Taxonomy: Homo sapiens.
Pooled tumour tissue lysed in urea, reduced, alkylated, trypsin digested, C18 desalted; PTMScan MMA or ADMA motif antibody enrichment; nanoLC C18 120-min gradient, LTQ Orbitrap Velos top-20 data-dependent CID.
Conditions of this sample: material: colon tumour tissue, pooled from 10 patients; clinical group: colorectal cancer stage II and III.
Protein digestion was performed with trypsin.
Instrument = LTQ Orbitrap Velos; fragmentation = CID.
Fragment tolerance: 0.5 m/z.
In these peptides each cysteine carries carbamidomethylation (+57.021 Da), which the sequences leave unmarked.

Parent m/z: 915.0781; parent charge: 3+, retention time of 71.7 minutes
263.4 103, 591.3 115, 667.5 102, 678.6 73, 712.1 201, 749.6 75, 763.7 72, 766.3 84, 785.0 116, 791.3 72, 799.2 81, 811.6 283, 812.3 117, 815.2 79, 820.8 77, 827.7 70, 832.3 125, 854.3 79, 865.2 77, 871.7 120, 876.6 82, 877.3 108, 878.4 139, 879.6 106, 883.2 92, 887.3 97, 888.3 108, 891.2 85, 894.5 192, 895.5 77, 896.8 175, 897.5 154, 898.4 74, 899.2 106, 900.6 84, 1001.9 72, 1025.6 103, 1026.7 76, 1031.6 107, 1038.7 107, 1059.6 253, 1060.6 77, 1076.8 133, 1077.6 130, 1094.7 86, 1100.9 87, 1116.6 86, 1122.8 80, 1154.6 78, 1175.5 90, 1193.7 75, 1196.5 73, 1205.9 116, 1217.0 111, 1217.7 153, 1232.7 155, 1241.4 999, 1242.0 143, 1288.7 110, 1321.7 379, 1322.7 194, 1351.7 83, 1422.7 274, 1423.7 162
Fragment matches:
749.6,y7
878.4,y8 +E
1025.6,y9 +F
1321.7,y12 +PAQ
1193.7,b10
1351.7,b12 +TG
1422.7,b13 +A
712.1,b13++
1205.9,b22++
1241.4,b23++ +A
1175.5,b10-H2O
667.5,b12-H2O++
1196.5,b22-H2O++
591.3,y5 or b5
1322.7,y12 isotope
1423.7,b13 isotope
Putative peptide: EFQDAPYNEVTGAPAQFEGTEQAPF
Estimated confidence: 90%
Theoretical neutral mass: 2742.2086 Da
Share of listed intensity explained: 38%
Backbone bonds with an ion: 8 of 24
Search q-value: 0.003
Source protein: Death-inducer obliterator 1 (DIDO1, Q9BTC0)
Residues: 1854-1878
Protein's organism: Homo sapiens
Termini: one end was not made by the enzyme